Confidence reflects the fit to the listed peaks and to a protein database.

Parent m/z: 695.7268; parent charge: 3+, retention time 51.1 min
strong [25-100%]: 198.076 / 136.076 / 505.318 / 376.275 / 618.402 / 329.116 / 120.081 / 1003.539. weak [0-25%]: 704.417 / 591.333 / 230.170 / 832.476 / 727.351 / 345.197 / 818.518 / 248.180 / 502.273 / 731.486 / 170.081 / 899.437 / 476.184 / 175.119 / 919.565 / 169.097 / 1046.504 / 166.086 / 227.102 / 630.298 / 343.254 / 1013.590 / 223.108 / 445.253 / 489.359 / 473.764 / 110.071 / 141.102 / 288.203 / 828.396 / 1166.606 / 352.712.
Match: [TMT6plex]-N[Deamidated]FVIQGGGYTSLLEK[TMT6plex]
Estimated probability: 99%
Molecular formula: C90[13C]8H155N19[15N]2O28
Calculated monoisotopic mass: 2084.1560 Da
Error: +1.3 ppm
Organism: Oceanidesulfovibrio marinus
Order not shown by the fragments: F2-V3
Annotated peaks: Imm-F (120.081), Imm-Y (136.076), cleaved tag (230.170), b1 (345.197), y1 (376.275), y2 (505.318), b3 (591.333), y3 (618.402), b4 (704.417), y4 (731.486), y5 (818.518), b5 (832.476), y6 (919.565), b8 (1003.539), b9 (1166.606)

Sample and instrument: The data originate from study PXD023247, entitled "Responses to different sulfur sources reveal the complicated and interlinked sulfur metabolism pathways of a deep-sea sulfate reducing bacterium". The analysed material came from Oceanidesulfovibrio marinus. The sample: run type: fraction series; strain: CS1; material: cells. The protein sample was treated with trypsin for digestion. Spectra from Q Exactive Plus, fragmentation method HCD.